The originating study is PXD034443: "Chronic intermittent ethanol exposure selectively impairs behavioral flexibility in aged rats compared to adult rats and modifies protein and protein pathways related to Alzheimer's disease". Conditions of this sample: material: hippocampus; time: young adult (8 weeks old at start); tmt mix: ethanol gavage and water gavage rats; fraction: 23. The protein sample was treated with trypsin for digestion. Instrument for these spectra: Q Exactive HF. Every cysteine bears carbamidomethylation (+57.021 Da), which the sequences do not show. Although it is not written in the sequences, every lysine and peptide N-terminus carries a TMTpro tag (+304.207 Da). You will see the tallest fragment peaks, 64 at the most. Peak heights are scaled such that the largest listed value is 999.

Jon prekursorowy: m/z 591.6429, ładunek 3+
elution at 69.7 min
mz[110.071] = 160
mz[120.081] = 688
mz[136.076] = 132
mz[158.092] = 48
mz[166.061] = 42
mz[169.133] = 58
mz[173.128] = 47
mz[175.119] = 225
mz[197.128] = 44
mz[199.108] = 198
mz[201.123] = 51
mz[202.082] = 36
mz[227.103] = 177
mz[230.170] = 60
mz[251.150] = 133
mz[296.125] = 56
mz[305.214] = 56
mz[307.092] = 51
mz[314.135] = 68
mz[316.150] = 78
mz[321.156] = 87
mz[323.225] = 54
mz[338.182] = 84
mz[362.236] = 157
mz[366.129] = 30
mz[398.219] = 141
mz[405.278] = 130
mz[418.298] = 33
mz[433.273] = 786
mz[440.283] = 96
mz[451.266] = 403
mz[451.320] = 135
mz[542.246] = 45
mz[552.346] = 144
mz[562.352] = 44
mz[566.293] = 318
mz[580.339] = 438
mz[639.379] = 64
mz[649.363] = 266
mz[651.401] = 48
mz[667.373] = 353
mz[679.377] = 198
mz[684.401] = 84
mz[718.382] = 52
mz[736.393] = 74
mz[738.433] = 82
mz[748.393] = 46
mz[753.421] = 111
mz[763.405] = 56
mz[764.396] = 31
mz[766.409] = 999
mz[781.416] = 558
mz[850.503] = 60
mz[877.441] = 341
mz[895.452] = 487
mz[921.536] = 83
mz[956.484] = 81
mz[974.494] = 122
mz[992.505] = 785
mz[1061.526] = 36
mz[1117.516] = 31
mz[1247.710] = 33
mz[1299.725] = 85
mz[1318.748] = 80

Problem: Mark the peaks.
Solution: 175.119 = y1 | 338.182 = y2 | 451.266 = y3 | 566.293 = y4 | 679.377 = y5 | 766.409 = y6 | 895.452 = y7 | 992.505 = y8 | 362.236 = b1 | 433.273 = b2 | 580.339 = b3 | 667.373 = b4 | 781.416 = b5 | 158.092 = y1-17 | 321.156 = y2-17 | 748.393 = y6-18 | 877.441 = y7-18 | 974.494 = y8-18 | 649.363 = b4-18 | 763.405 = b5-18 | 764.396 = b5-17 | 405.278 = a2 | 552.346 = a3 | 639.379 = a4 | 753.421 = a5 | 173.128 = int SL-28 | 199.108 = int PE-28 | 201.123 = int SL | 202.082 = int SN | 227.103 = int PE | 296.125 = int PES-18 | 314.135 = int PES | 316.150 = int SLD | 542.246 = int PESLD | 120.081 = imm F | 136.076 = imm Y | 305.214 = intact tag

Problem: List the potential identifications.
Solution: GAFSNPESLDLYR (0.99)